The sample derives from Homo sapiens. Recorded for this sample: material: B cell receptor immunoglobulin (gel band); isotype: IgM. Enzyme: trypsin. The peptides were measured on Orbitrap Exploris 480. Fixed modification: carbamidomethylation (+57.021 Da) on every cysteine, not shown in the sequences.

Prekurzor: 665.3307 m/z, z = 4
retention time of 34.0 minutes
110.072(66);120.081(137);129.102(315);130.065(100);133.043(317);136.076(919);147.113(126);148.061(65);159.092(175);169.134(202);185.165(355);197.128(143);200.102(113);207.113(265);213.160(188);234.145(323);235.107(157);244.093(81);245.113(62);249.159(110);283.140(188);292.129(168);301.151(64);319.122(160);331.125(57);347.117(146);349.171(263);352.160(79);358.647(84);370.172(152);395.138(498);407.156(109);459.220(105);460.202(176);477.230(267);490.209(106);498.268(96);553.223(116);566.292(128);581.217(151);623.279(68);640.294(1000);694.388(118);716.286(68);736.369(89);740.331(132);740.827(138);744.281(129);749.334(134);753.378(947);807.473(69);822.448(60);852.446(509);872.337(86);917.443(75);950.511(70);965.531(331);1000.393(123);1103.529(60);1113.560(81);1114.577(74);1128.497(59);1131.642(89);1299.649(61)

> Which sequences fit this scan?
YACWYQQKPGQSPVLVIYQDSK 99%

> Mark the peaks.
* 147.113 = y1
* 234.145 = y2
* 349.171 = y3
* 477.230 = y4
* 640.294 = y5
* 753.378 = y6
* 852.446 = y7
* 965.531 = y8
* 235.107 = b2
* 395.138 = b3
* 581.217 = b4
* 744.281 = b5
* 872.337 = b6
* 1000.393 = b7
* 1128.497 = b8
* 749.334 = b12++
* 129.102 = y1-H2O
* 459.220 = y4-H2O
* 460.202 = y4-NH3
* 740.331 = b12-H2O++
* 207.113 = a2
* 553.223 = a4
* 716.286 = a5
* 169.134 = internal PV-CO
* 185.165 = internal VL-CO
* 197.128 = internal PV
* 213.160 = internal VL
* 244.093 = internal QD
* 283.140 = internal PGQ
* 292.129 = internal YQ
* 319.122 = internal CW-CO
* 331.125 = internal QDS
* 347.117 = internal CW
* 370.172 = internal PGQS
* 407.156 = internal YQD
* 566.292 = internal PGQSPV
* 133.043 = imm C(cam)
* 136.076 = imm Y
* 159.092 = imm W
* 740.827 = b12-H2O++ M+1

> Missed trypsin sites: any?
No missed sites.

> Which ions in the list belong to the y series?
y1, y2, y3, y4, y5, y6, y7 and y8.